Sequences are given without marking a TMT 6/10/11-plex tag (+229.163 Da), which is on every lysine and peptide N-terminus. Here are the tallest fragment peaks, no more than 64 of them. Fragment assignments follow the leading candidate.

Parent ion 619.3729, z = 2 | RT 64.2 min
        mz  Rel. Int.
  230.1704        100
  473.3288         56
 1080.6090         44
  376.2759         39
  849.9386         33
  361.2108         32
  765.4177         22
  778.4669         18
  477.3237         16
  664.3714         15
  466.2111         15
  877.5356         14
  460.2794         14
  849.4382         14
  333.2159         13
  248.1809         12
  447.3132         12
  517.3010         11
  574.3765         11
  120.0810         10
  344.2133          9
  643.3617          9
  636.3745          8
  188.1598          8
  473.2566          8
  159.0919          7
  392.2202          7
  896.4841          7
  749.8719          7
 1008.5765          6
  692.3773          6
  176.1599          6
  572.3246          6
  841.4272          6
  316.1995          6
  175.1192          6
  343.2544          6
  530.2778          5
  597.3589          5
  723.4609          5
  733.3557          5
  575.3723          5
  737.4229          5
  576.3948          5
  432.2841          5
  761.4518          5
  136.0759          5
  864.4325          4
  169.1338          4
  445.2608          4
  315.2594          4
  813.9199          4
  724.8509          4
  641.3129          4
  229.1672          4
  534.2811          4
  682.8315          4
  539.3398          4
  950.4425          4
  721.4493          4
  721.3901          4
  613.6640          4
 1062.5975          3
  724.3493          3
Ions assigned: y1 +K = 376.28 | y2 +P = 473.33 | y3 +T = 574.38 | y4 +F = 721.45 | y5 +G = 778.47 | y6 +V = 877.54 | b1 +M = 361.21 | b2 +V = 460.28 | b3 +G = 517.30 | b4 +F = 664.37 | b5 +T = 765.42 | a1 = 333.22 | a2 = 432.28 | a4 = 636.37 | a5 = 737.42 | Imm-F = 120.08 | whole tag = 230.17
Leading candidate: MVGFTPK
Confidence: firm
Competing matches: none
Modified residues: only the fixed ones | Theoretical neutral mass: 1236.7306 Da | Mass error: +0.5 ppm | Share of listed intensity explained: 51% | From protein: Serpin 38F, isoform A (Spn38F, Q9VII7) | Protein positions: 250-256 | Protein's organism: Drosophila melanogaster | Precursor neutral mass: 1236.731 Da | Order not fixed by the main ion series: none

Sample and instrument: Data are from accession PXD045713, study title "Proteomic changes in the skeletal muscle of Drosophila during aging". Organism of origin: Drosophila melanogaster. The study asks how the skeletal muscle proteome of Drosophila changes with age, as part of work on the ubiquitin-conjugating enzyme UBE2D/eff in proteostasis. Thoraces from young (1-week) and old (8-week) male w1118 flies (5 biological replicates each) were TMT-labelled, pooled and fractionated, so every run holds all samples. Conditions of this sample: run type: fraction series; strain: w1118; material: thorax (skeletal muscle), male; mixed conditions: age 1 week and 8 weeks; fraction: 14. The protein sample was treated with trypsin for digestion. The fragmentation method was HCD, and the measurements were made on Orbitrap Fusion.